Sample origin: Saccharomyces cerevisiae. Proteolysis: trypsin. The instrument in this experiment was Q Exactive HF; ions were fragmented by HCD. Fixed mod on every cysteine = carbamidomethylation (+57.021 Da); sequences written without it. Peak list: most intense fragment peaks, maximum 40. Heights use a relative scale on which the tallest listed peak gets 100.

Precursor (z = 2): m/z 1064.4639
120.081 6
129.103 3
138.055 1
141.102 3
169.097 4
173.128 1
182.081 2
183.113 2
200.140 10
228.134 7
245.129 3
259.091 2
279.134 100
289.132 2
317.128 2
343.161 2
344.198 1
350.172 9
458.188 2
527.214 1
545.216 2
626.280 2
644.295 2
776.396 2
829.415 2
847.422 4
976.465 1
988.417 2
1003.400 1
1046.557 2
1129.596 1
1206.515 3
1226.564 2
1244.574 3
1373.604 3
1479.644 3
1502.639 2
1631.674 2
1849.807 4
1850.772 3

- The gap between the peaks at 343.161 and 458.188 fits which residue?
  Taking the difference yields 115.027, in agreement with aspartate (D), residue mass 115.027.

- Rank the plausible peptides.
  NLDDSVDDEKLEEEFAPY (near certain)

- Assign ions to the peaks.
  182.081 y1, 279.134 y2, 350.172 y3, 626.280 y5, 228.134 b2, 343.161 b3, 458.188 b4, 545.216 b5, 644.295 b6, 1003.400 b9, 1244.574 b11, 1373.604 b12, 1502.639 b13, 1631.674 b14, 1849.807 b16, 527.214 b5-H2O, 1226.564 b11-H2O, 200.140 a2, 141.102 int(AP-CO), 169.097 int(AP), 259.091 int(EE), 120.081 imm F

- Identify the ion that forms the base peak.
  The peak at m/z 279.134 comes from y2, that is, the last 2 residues (PY), charge 1+.

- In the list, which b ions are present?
  b2, b3, b4, b5, b6, b9, b11, b12, b13, b14 and b16.